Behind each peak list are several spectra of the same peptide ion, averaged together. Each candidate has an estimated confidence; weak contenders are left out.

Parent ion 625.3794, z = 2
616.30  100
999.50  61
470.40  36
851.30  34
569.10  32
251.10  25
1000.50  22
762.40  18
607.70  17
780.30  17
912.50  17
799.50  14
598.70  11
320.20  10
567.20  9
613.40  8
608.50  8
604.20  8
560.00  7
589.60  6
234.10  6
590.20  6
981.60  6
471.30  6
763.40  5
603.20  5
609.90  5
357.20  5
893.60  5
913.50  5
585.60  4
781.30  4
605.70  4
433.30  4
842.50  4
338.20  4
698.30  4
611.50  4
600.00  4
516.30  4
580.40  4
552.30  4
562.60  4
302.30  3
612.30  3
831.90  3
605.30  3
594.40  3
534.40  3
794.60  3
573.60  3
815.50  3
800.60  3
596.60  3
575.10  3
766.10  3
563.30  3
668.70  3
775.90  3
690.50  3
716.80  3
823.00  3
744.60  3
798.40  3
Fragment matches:
precursor-H2O^2+: 616.30
y9: 999.50
y4: 470.40
y10^2+: 569.10
b2: 251.10
y9 iso1: 1000.50
b7-H2O: 762.40
b7: 780.30
y8: 912.50
y7: 799.50
b3-H2O: 320.20
y5-H2O: 567.20
y9-H2O: 981.60
y4 iso1: 471.30
b7-H2O iso1: 763.40
y3: 357.20
b8: 893.60
y8 iso1: 913.50
b4-H2O: 433.30
b3: 338.20
y6: 698.30
b5: 552.30
y7 iso1: 800.60
Call: IHSITIDLPIK [firm, 99%]
PTMs: none | Formula: C58H100N14O16 | Calculated monoisotopic mass: 1248.7442 Da | Backbone bonds with an ion: 7 of 10 | Protein: Putative oxidoreductase C1F5.03c (SPAC1F5.03c, Q10058) | Residues whose order the peaks leave open: I6-D7, P9-K11

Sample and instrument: The sample comes from Schizosaccharomyces pombe. Fragmentation by CID. Low-resolution MS/MS; allow 0.5 m/z on fragment masses.